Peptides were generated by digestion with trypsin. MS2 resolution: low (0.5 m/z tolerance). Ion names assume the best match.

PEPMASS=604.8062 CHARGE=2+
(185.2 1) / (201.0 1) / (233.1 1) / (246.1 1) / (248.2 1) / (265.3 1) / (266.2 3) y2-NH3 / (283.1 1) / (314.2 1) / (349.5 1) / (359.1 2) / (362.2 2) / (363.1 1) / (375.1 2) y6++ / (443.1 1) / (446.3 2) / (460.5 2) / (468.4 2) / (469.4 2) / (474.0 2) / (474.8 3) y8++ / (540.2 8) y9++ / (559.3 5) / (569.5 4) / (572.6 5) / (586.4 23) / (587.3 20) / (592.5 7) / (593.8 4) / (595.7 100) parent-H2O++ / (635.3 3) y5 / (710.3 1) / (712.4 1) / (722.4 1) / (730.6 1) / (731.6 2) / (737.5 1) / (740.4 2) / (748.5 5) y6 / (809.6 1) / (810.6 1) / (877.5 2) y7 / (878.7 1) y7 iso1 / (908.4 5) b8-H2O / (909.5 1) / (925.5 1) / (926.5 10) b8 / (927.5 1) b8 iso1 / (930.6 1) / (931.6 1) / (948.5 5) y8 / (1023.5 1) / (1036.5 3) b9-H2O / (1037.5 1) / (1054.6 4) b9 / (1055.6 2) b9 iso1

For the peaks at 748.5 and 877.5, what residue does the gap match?
A difference of 129.0 is observed; it matches glutamate (E), residue mass 129.0.

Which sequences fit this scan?
EMAEIR(+10)GEQK(+8) (confidence 99%)

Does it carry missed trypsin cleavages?
No site was missed.

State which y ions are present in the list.
y5, y6, y7, y8 and y9.

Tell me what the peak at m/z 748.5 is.
m/z 748.5 corresponds to y6, i.e. the last 6 residues (IRGEQK), charge 1+.